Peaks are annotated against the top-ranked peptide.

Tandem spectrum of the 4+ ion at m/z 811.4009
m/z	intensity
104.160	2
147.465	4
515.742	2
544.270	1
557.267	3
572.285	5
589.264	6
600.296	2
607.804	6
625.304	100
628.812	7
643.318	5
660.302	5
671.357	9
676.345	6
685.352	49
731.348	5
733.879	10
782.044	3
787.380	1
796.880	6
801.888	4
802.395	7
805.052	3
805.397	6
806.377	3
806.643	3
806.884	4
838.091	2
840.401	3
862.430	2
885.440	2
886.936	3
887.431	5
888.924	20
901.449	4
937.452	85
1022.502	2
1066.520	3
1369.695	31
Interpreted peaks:
544.270 y12++
589.264 y7
600.296 b12++
625.304 y20+++
628.812 b13++
660.302 y8
676.345 b14-H2O++
685.352 b14++
731.348 y9
733.879 b15++
796.880 y17++
806.884 precursor-H2O++++
838.091 b25+++
840.401 y18++
885.440 b27+++
888.924 y19++
901.449 y11
937.452 y20++
1022.502 y22++
1369.695 b14
Hits:
#1 KKGDGVLDSPDSGLPPSPSPSHWGLAAGGGGGER, probability 90%
Mods: none
Molecular formula: C139H216N42O48
Matched intensity: 82%
Cleavages seen: 11 of 33
Observed mass: 3241.574 Da
Residues the ladder does not order: K1-S12, P18-H22, G24-L25, G28-R34

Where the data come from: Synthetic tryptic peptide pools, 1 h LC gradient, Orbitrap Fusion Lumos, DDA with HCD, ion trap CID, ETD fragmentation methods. Sample conditions: run type: standard; material: synthetic tryptic peptide pool. Fragmented by HCD. The sample consists of synthetic peptides.